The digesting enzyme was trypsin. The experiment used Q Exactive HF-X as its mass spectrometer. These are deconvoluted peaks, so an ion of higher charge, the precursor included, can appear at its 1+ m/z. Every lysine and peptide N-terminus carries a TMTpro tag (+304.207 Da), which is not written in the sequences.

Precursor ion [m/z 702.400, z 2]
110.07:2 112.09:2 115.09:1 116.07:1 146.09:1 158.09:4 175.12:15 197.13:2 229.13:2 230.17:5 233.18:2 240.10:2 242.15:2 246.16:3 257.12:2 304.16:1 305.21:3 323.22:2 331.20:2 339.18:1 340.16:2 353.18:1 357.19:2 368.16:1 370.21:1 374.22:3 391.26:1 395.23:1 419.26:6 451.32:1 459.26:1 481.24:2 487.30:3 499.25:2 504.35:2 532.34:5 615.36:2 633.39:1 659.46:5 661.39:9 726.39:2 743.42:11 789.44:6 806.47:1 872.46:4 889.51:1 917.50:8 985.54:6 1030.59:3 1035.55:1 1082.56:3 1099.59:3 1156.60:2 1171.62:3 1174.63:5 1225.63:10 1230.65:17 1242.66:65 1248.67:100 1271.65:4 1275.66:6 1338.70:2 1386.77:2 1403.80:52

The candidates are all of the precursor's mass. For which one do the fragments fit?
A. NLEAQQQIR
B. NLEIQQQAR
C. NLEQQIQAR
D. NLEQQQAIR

Pick C, NLEQQIQAR. The matched b and y ions number 7 for A, 10 for B, 14 for C and 11 for D.

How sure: 99%
Fragment matches: immonium R-NH3 = 112.09; y1-NH3 = 158.09; y1 = 175.12; y2-NH3 = 229.13; y2 = 246.16; cleaved tag = 305.21; y3-NH3 = 357.19; internal QQI = 370.21; y3 = 374.22; a1 = 391.26; b1 = 419.26; y4 = 487.30; internal LEQQ = 499.25; a2 = 504.35; b2 = 532.34; y5 = 615.36; a3 = 633.39; b3 = 661.39; y6-NH3 = 726.39; y6 = 743.42; b4 = 789.44; y7 = 872.46; a5 = 889.51; b5 = 917.50; y8 = 985.54; b6 = 1030.59; prec = 1403.80